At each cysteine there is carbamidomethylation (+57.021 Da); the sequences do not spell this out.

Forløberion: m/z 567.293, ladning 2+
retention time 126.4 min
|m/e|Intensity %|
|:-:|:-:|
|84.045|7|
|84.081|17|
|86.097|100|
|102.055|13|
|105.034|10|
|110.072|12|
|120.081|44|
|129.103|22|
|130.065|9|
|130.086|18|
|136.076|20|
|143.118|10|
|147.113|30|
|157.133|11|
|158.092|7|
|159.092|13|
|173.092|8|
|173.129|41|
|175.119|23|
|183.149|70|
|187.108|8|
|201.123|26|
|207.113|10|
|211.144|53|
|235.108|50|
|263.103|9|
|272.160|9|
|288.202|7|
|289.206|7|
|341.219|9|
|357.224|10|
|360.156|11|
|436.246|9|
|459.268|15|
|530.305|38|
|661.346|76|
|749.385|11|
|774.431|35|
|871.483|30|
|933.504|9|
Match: DFPLMAAVNR
Posterior probability: 99%
Calculated monoisotopic mass: 1132.5699 Da
Intensity explained: 62%
Bonds covered: 6 of 9
From protein: Putative aminopeptidase W07G4.4 (lap-2, Q27245)
Species: Caenorhabditis elegans
Observed mass: 1132.571 Da
Peak annotations: y1 +R 175.119; y4 +AVN 459.268; y5 +A 530.305; y6 +M 661.346; y7 +L 774.431; y8 +P 871.483; y8^2+ 436.246; b2 +DF 263.103; b3 +P 360.156; y1-NH3 158.092; a2 235.108; PL-CO internal 183.149; PL internal 211.144; L/I immonium 86.097; F immonium 120.081

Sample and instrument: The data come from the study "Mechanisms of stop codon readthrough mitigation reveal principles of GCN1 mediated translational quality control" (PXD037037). Species listed for the study: Caenorhabditis elegans and Homo sapiens. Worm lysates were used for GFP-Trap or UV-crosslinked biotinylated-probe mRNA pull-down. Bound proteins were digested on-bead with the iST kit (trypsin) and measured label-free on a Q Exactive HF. Protein digestion was performed with trypsin. The mass spectrometer used was Q Exactive HF, with HCD as the fragmentation method.